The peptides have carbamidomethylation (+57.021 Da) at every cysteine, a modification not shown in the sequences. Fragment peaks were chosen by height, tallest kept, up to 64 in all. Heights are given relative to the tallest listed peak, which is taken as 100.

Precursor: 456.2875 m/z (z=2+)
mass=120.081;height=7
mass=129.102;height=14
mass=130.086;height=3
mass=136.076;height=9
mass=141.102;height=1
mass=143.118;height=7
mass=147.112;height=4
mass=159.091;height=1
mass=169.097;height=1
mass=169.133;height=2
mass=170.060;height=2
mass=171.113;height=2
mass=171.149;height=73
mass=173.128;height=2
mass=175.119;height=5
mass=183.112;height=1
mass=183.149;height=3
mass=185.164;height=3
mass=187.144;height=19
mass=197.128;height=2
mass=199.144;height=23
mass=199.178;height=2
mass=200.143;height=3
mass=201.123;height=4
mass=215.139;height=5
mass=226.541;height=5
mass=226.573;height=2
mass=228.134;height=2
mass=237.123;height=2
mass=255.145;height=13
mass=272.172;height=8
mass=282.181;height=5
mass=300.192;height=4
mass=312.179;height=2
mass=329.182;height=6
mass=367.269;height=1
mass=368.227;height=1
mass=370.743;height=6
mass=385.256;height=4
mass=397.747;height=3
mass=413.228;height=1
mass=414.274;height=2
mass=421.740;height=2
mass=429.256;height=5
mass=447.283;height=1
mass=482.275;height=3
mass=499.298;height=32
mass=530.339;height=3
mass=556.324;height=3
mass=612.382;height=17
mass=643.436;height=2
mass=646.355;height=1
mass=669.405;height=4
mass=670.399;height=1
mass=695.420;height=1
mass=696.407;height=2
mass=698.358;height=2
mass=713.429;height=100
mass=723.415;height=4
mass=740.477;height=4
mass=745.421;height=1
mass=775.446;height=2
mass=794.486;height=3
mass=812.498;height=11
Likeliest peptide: VVTINLPR
Conf.: very high, 99%
Precursor error: +0.5 ppm; Explained intensity: 75%; Backbone bonds with an ion: 7 of 7
Matched peaks: 713.43 [y6] | 171.15 [a2] | 499.30 [y4] | 199.14 [b2] | 187.14 [int(TI-CO)] | 612.38 [y5] | 255.15 [y2-NH3] | 812.50 [y7] | 272.17 [y2] | 329.18 [int(TIN)] | 175.12 [y1] | 215.14 [int(TI)] | 282.18 [b3-H2O] | 385.26 [y3] | 300.19 [b3] | 201.12 [int(VT)] | 482.28 [y4-NH3] | 397.75 [y7-H2O^2+] | 794.49 [y7-H2O] | 173.13 [int(VT-CO)] | 197.13 [int(TI-H2O)] | 228.13 [int(IN)] | 696.41 [y6-NH3] | 183.11 [int(VT-H2O)] | 695.42 [y6-H2O] | 447.28 [p-H2O^2+] | 368.23 [y3-NH3]

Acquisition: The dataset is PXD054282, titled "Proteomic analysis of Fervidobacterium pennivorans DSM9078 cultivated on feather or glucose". The sample was taken from Fervidobacterium pennivorans DSM 9078. Proteins were extracted by bead-beating, briefly run into SDS-PAGE as a single band, alkylated and digested with trypsin. Peptides were analysed on an Orbitrap Exploris 480 in data-dependent mode and quantified by spectral counting. Experimental condition: strain: DSM 9078; genome: CP003260. Digestion: trypsin. MS/MS acquired on Orbitrap Exploris 480.